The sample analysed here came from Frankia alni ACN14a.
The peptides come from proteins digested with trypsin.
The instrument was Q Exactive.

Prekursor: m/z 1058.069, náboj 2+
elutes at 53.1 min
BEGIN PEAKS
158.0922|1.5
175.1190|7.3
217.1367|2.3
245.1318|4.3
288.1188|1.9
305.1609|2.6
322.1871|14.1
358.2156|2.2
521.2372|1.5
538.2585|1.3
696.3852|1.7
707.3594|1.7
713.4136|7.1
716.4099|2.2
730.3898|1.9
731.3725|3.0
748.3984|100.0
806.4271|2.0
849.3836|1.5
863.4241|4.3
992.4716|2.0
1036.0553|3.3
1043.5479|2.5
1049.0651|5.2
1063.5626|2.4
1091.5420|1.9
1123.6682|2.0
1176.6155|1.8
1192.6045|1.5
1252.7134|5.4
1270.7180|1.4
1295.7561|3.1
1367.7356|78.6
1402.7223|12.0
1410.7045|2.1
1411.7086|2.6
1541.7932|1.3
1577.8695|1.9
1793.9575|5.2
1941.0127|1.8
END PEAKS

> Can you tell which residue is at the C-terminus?
R, arginine.

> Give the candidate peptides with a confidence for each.
MLIAQRPTLVEDPISEFR, 99%

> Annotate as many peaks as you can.
y1-NH3 (158.0922) | y1 (175.1190) | a2 (217.1367) | b2 (245.1318) | y2-NH3 (305.1609) | y2 (322.1871) | b3 (358.2156) | y4-NH3 (521.2372) | y4 (538.2585) | b6-NH3 (696.3852) | b6 (713.4136) | y6-H2O (730.3898) | y6-NH3 (731.3725) | y6 (748.3984) | y7 (863.4241) | y8 (992.4716) | p-H2O++ (1049.0651) | y9 (1091.5420) | b10 (1123.6682) | b11 (1252.7134) | b12 (1367.7356) | y12 (1402.7223) | y13-NH3 (1541.7932) | b14 (1577.8695) | b16 (1793.9575) | b17 (1941.0127)
Likely also present: TADAGNYRPGQELTGEVFAEGTVVDVTGTSK (3+), giving b3 (288.1188) | y7 (707.3594) | y8 (806.4271) | b8 (849.3836) | y11 (1063.5626) | y12 (1192.6045) | y14 (1410.7045)